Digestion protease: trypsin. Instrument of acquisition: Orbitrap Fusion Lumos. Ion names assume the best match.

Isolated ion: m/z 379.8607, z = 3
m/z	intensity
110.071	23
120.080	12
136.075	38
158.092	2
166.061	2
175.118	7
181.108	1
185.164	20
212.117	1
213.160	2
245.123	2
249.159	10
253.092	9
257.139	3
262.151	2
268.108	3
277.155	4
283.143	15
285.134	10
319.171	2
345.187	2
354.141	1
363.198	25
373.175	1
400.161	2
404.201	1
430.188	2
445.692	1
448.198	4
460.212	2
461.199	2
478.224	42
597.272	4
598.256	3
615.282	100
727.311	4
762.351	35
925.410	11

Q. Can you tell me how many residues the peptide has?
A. Its length is 9 residues.

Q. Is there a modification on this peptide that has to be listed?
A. Modifications to report: none.

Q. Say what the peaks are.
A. 175.118 y1+ | 262.151 y2+ | 363.198 y3+ | 478.224 y4+ | 615.282 y5+ | 762.351 y6+ | 925.410 y7+ | 213.160 b2+ | 158.092 y1-NH3+ | 245.123 y2-NH3+ | 345.187 y3-H2O+ | 460.212 y4-H2O+ | 461.199 y4-NH3+ | 597.272 y5-H2O+ | 598.256 y5-NH3+ | 185.164 a2+ | 249.159 internal-IY-CO | 253.092 internal-HD | 257.139 internal-FH-CO | 277.155 internal-IY | 285.134 internal-FH | 354.141 internal-HDT | 400.161 internal-FHD | 448.198 internal-YFH | 110.071 imm H | 120.080 imm F | 136.075 imm Y

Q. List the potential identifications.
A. VIYFHDTSR
Estimated confidence: 0.99

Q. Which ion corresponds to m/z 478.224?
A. The signal at m/z 478.224 corresponds to y4+, namely the last 4 residues (DTSR), charge 1+.